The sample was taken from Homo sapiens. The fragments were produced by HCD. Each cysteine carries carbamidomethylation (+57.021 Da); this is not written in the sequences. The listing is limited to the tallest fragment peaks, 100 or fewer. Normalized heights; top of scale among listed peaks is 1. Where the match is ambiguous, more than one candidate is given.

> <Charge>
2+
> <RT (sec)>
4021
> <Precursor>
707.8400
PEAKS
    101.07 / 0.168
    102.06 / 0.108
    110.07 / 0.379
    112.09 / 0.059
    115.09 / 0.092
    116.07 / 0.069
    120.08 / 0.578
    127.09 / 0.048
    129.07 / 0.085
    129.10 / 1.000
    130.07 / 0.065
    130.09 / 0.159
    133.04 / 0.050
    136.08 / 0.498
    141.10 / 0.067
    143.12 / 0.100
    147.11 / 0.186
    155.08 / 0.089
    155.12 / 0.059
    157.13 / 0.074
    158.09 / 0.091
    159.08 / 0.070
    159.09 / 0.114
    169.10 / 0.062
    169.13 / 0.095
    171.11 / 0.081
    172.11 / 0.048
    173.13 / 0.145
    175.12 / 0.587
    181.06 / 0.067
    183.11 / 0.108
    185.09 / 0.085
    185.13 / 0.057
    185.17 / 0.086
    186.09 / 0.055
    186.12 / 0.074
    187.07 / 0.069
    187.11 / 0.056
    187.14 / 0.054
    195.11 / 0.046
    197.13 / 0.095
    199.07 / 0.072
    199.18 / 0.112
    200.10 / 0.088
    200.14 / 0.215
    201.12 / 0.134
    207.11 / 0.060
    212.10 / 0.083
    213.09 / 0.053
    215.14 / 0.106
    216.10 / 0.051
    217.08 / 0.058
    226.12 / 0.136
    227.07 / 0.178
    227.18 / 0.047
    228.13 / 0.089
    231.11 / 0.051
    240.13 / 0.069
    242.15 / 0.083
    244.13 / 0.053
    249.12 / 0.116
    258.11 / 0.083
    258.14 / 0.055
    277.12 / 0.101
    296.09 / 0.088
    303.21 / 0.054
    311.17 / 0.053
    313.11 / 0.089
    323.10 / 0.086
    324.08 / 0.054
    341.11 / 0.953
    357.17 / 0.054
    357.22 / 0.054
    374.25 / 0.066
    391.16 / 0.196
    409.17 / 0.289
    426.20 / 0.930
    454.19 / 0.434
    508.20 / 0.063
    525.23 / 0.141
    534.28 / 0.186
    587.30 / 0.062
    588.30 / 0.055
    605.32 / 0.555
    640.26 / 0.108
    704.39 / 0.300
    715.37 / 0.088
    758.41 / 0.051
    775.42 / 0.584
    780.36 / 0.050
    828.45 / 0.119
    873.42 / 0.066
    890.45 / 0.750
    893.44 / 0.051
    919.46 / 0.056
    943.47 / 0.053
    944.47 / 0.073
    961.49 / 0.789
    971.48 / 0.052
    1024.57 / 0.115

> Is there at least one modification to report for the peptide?
Yep: cyclisation to pyroglutamate on the N-terminus.

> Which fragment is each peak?
175.12 y1 +R | 303.21 y2 +K | 374.25 y3 +A | 534.28 y4 +C | 605.32 y5 +A | 704.39 y6 +V | 775.42 y7 +A | 890.45 y8 +D | 961.49 y9 +A | 227.07 b2 +(pyro)-QD | 341.11 b3 +N | 454.19 b4 +I | 525.23 b5 +A | 640.26 b6 +D | 158.09 y1-NH3 | 357.22 y3-NH3 | 873.42 y8-NH3 | 943.47 y9-H2O | 944.47 y9-NH3 | 323.10 b3-H2O | 324.08 b3-NH3 | 508.20 b5-NH3 | 199.07 a2 | 313.11 a3 | 426.20 a4 | 143.12 internal-AV-CO | 157.13 internal-IA-CO | 159.08 internal-AD-CO | 171.11 internal-AV | 185.13 internal-IA | 187.07 internal-AD | 200.14 internal-AK | 228.13 internal-NI | 242.15 internal-AVA | 258.11 internal-ADA | 357.17 internal-ADAV | 101.07 immonium Q | 112.09 immonium R-NH3 | 133.04 immonium C(cam)

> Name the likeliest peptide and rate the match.
(pyro)-QDNIADAVACAKR
Estimated confidence: 0.99